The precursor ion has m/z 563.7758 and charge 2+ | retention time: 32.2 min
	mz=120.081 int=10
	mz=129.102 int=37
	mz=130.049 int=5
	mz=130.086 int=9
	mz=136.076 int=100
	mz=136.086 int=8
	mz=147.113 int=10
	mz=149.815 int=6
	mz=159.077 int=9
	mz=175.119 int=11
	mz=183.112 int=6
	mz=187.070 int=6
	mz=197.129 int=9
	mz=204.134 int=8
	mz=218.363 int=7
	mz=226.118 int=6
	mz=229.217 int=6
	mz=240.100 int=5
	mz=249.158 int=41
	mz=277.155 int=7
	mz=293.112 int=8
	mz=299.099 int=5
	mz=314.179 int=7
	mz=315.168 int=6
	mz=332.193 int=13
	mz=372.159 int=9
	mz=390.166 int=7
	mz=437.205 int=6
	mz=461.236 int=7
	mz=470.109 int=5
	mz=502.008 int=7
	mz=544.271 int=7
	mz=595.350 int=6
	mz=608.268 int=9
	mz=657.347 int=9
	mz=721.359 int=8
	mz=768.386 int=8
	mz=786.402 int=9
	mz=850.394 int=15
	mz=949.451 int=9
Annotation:
m/z 136.076: imm. Y
m/z 249.158: a2
m/z 129.102: y1-H2O
m/z 850.394: y7
m/z 332.193: y3
m/z 147.113: y1
m/z 608.268: y5
m/z 786.402: y7-CH4SO
m/z 130.086: y1-NH3
m/z 204.134: y2
m/z 293.112: internal YE
m/z 721.359: y6
m/z 277.155: b2
m/z 461.236: y4
m/z 544.271: y5-CH4SO
m/z 314.179: y3-H2O
m/z 315.168: y3-NH3
Proposed sequence: IYELM(ox)EQGK (confidence 0.99)
PTMs: oxidation on M5 | Chemical formula: C49H79N11O17S | Theoretical neutral mass: 1125.5376 Da | Mass error: -0.5 ppm

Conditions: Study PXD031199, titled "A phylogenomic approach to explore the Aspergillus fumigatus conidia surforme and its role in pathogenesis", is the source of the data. Recorded for this sample: material: conidial surface peptides (trypsin shaving); medium: potato dextrose agar. Cleavage enzyme: trypsin. MS/MS acquired on Q Exactive HF.